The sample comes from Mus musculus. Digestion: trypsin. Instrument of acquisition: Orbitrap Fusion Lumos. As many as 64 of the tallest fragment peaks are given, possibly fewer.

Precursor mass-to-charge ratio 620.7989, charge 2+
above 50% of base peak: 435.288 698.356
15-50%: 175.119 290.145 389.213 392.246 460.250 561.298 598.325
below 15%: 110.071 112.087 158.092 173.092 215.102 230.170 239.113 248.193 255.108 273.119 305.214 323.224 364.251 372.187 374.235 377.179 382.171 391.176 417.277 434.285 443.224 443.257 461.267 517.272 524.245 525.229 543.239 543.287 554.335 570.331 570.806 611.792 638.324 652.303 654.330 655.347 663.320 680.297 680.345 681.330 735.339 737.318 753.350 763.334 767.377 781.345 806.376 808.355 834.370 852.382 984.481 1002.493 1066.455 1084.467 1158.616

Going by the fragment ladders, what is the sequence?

For precursor m/z 620.7989 and charge 2+: neutral mass 1239.583 Da.

From a start of water plus a proton (19.018), the y ions read from the C-terminal end:
y1 175.119: +156.101 = R
y2 290.145: +115.026 = D
y3 389.213: +99.068 = V
y4 460.250: +71.037 = A
y5 561.298: +101.048 = T
y6 698.356: +137.058 = H
Delta (MH+ - last y): 542.23 = a gap (residues unknown)

Here is the b series, read from the N-terminus and starting from a proton (1.007):
b1 392.246: +391.239 = S with the terminal +304.21
b2 543.239: +150.993 = C(+47.98)
b3 680.297: +137.058 = H
b4 781.345: +101.048 = T
b5 852.382: +71.037 = A
Remainder from the last b ion to MH+ minus water: 370.20 = a gap (residues unknown)

matched_peptide = [TMTpro]-SC[Trioxidation]HTAVDR; calculated_mass = 1239.584 Da.

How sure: 0.90
Matched peaks:
110.07 → imm(H)
112.09 → imm(R-NH3)
158.09 → y1-NH3
173.09 → int(TA)
175.12 → y1
215.10 → int(VD)
239.11 → int(HT)
273.12 → y2-NH3
290.15 → y2
305.21 → cleaved tag
364.25 → a1
372.19 → y3-NH3
382.17 → b4-H2O 2+
389.21 → y3
391.18 → b4 2+
392.25 → b1
443.22 → y4-NH3
460.25 → y4
525.23 → b2-H2O
543.24 → b2
543.29 → y5-H2O
561.30 → y5
611.79 → precursor-H2O 2+
652.30 → a3
680.30 → b3
680.35 → y6-H2O
681.33 → y6-NH3
698.36 → y6
753.35 → a4
763.33 → b4-H2O
781.35 → b4
834.37 → b5-H2O
852.38 → b5